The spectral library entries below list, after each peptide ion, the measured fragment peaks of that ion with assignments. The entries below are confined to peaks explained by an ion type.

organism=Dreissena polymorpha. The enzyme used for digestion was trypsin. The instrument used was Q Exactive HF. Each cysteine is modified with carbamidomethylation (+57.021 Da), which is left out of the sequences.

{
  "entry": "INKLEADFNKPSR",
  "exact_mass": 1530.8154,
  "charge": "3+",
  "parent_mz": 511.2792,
  "m_z": [112.087,120.081,158.093,175.119,200.139,211.108,228.134,262.151,301.173,316.113,338.219,339.202,341.192,342.179,356.230,359.204,366.195,374.709,432.224,435.569,452.289,467.741,469.313,473.583,487.299,505.602,523.257,532.261,584.317,588.802,601.341,652.850,709.873,731.380,748.408,863.435,934.474,1063.518,1176.596],
  "y": [2,43,7,30,6,8,8,6,3,2,7,8,3,3,10,100,6,17,4,3,3,17,3,3,23,2,9,15,6,19,21,15,3,3,28,18,26,30,21],
  "label": ["imm R-NH3","imm F","y1-NH3","y1","a2","b2-NH3","b2","y2","y5^2","internal EAD","b3-H2O","b3-NH3","y3-H2O","y3-NH3","b3","y3","y6-NH3^2","y6^2","y7^2","y11^3","b4-NH3","y8^2","b4","y12^3","y4","precursor-NH3^3","y9-H2O^2","y9^2","y5-NH3","y10^2","y5","y11^2","y12^2","y6-NH3","y6","y7","y8","y9","y10"]
}
How sure: secure